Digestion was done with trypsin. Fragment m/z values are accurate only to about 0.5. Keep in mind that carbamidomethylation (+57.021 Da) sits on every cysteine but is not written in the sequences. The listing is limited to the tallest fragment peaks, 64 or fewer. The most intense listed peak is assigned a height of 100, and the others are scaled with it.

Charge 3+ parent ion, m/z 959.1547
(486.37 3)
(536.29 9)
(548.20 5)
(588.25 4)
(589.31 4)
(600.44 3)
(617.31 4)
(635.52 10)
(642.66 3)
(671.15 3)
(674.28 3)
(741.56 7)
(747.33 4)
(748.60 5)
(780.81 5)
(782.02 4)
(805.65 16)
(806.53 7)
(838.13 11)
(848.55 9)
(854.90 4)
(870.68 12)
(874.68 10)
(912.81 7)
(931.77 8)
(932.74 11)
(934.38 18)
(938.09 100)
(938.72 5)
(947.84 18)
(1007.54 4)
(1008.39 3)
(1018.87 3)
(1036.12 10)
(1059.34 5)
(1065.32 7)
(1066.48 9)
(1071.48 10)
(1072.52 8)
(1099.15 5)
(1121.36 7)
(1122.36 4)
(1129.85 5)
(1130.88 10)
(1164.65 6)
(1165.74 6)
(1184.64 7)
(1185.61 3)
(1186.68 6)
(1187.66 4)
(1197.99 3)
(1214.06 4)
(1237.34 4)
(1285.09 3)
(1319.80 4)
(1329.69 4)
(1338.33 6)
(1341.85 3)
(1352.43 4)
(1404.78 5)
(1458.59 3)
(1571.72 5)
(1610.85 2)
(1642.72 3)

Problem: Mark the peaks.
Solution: {"y8": 934.38, "y7": 805.65, "y15(2+)": 838.13, "b8": 874.68, "b19(2+)": 1036.12, "y9": 1071.48, "y5": 635.52, "y19(2+)": 1066.48, "y9 M+1": 1072.52, "y10": 1184.64, "y7 M+1": 806.53, "y24(2+)": 1338.33, "b22(2+)": 1164.65, "y21(2+)": 1186.68, "y6": 748.60, "y12": 1404.78, "y22(2+)": 1237.34, "b5-H2O": 486.37, "y10 M+1": 1185.61}

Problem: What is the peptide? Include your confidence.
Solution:
* LSDSTLKETLLNGVGYLHEGLSPM(ox)ER: 99%